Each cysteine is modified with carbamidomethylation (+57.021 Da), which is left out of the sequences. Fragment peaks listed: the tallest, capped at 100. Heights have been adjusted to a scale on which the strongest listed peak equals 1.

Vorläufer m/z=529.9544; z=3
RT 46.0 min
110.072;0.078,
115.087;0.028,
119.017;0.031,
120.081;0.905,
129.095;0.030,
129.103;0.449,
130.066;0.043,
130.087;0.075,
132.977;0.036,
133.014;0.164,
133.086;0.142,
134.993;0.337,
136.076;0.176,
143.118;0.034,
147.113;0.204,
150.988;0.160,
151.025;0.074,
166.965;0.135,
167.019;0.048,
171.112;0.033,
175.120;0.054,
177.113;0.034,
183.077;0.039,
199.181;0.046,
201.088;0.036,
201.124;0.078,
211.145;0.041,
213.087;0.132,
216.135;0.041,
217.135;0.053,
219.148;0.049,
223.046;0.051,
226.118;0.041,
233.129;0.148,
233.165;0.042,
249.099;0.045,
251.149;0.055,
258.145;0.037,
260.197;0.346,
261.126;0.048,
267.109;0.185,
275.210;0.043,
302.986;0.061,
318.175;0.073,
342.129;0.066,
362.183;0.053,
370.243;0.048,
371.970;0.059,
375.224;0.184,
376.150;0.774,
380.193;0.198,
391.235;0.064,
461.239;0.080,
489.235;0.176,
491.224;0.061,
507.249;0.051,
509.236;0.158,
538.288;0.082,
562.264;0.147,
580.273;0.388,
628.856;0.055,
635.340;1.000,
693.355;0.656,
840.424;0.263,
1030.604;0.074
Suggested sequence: EHLEALFLPYDLK (99%)
Modifications: none
Calculated monoisotopic mass: 1586.8344 Da
Precursor error: +4.4 ppm
Intensity explained: 74%
Bonds covered: 11 of 12
Measured neutral mass: 1586.841 Da
Ion assignments: 147.113 y(1), 260.197 y(2), 375.224 y(3), 538.288 y(4), 635.340 y(5), 318.175 y(5)²⁺, 267.109 b(2), 380.193 b(3), 509.236 b(4), 580.273 b(5), 693.355 b(6), 840.424 b(7), 129.103 y(1)-H2O, 130.087 y(1)-NH3, 249.099 b(2)-H2O, 362.183 b(3)-H2O, 491.224 b(4)-H2O, 562.264 b(5)-H2O, 183.077 EA-H2O internal, 201.088 EA internal, 211.145 LP internal, 233.129 PY-CO internal, 251.149 HL internal, 261.126 PY internal, 376.150 PYD internal, 461.239 EALF internal, 489.235 LPYD internal, 110.072 immonium H, 120.081 immonium F, 136.076 immonium Y

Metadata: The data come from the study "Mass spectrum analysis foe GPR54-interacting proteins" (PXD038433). Sample source (organism): Mus musculus. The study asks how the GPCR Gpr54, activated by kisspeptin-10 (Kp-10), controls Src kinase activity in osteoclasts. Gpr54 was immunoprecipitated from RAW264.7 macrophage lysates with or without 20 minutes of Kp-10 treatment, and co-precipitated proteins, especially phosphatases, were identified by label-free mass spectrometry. Experimental condition: strain: RAW264.7; material: macrophage cell line whole-cell lysate; time: 20 minutes; extract: anti-Gpr54 immunoprecipitation, on-bead tryptic digest. Cleaved with trypsin. Which instrument and fragmentation? Q Exactive and HCD.